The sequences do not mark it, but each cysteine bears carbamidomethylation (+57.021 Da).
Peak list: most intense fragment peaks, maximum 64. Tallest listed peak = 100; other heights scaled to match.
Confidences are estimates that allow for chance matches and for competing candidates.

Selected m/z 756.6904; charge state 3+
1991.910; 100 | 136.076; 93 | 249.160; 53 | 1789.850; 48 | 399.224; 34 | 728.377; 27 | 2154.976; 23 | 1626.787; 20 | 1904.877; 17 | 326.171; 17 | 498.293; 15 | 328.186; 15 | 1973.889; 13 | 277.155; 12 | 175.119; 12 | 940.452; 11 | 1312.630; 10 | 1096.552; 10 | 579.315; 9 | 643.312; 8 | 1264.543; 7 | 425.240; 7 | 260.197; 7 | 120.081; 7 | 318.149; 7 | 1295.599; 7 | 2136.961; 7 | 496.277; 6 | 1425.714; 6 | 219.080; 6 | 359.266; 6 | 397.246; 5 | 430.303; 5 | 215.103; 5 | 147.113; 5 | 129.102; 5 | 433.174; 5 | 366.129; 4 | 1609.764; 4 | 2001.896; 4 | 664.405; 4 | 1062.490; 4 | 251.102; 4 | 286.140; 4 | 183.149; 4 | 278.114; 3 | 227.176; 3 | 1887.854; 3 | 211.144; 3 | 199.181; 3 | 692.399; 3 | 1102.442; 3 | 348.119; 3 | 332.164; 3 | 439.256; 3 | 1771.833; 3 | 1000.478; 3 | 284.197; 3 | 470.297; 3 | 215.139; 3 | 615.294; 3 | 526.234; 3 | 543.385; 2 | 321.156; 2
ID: LYSDYNSISERPDLYNYR, 99%
Mods: none; Calculated monoisotopic mass: 2267.0495 Da; Precursor neutral mass: 2267.049 Da; Order not shown by the fragments: N6-S7, S9-E10, P12-D13, Y15-Y17
Labelled peaks: imm Y 136.076, y1 175.119, a2 249.160, int YS 251.102, b2 277.155, int YN 278.114, y2-NH3 321.156, int PDL 326.171, int YSD-H2O 348.119, int YSD 366.129, y4 615.294, y5 728.377, y7 940.452, y8 1096.552, y10-NH3 1295.599, y10 1312.630, y11 1425.714, y13-NH3 1609.764, y13 1626.787, y14-H2O 1771.833, y14 1789.850, y15-NH3 1887.854, y15 1904.877, y16-H2O 1973.889, y16 1991.910, y17-H2O 2136.961, y17 2154.976

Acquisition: Organisms in this study: Spodoptera frugiperda and Trichoplusia ni. Conditions of this sample: strain: Sf21; material: cells; extract: tryptic peptides, high pH reversed-phase prefractionated; method: MaxQuant Andromeda peak list, HCD FTMS. Enzyme: trypsin. The peak lists were processed by MaxQuant, which moves fragments of known charge to their 1+ m/z.